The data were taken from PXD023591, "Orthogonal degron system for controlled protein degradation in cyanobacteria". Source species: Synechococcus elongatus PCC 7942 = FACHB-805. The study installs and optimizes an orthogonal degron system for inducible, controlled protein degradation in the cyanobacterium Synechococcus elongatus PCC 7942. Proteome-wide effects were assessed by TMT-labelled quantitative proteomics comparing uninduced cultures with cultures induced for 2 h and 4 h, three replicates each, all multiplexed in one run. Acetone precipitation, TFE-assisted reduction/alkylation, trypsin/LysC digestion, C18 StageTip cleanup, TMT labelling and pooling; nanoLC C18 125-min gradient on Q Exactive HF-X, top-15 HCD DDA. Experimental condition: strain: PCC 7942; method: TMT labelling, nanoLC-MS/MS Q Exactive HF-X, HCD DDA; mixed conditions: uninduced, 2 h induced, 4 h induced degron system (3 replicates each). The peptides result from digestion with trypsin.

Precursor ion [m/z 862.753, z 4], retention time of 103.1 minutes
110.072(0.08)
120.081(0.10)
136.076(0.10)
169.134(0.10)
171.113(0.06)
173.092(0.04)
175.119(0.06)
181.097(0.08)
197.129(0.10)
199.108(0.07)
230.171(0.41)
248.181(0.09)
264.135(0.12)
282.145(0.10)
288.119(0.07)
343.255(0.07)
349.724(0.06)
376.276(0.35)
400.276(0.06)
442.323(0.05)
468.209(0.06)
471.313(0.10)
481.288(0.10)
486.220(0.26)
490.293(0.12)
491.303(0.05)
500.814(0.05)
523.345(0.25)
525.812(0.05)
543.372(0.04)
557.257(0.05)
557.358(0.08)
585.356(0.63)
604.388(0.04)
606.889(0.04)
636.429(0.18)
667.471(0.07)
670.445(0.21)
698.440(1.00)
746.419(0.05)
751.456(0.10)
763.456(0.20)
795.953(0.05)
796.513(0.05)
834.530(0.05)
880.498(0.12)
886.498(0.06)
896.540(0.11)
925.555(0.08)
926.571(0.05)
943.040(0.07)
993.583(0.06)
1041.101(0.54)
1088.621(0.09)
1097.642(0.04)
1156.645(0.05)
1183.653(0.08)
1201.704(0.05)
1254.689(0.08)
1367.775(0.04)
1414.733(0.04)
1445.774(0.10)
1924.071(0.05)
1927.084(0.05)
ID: [+229.1629]-GLANLPTTADALPVLK[+229.1629]EEYIEDLFK[+229.1629], probability 90%
PTMs: a TMT 6/10/11-plex tag on the N-terminus, a TMT 6/10/11-plex tag on K16 and a TMT 6/10/11-plex tag on K25
Molecular formula: C151[13C]12H262N31[15N]3O46
Calculated mass: 3446.9521 Da
Intensity explained: 75%
Bond coverage: 18 of 24
Order not fixed by the main ion series: G1-L2, P6-T7, T8-D10, P13-V14
Matched peaks:
376.276: y1 +K[+229.1629]
523.345: y2 +F
636.429: y3 +L
751.456: y4 +D
880.498: y5 +E
993.583: y6 +I
1156.645: y7 +Y
1414.733: y9 +EE
886.498: y10^2 +K[+229.1629]
943.040: y11^2 +L
1041.101: y13^2 +PV
1097.642: y14^2 +L
400.276: b2 +[+229.1629]-GL
471.313: b3 +A
585.356: b4 +N
698.440: b5 +L
896.540: b7 +PT
1183.653: b10 +TAD
1254.689: b11 +A
1367.775: b12 +L
557.358: a4
670.445: a5
169.134: int(PV-CO)
171.113: int(PT-CO)
173.092: int(TA)
181.097: int(PT-H2O)
197.129: int(PV)
199.108: int(PT)
288.119: int(TAD)
486.220: int(PTTAD)
557.257: int(PTTADA)
667.471: int(PVLK[+229.1629])
796.513: int(PVLK[+229.1629]E)
925.555: int(PVLK[+229.1629]EE)
120.081: imm(F)
136.076: imm(Y)
230.171: cleaved tag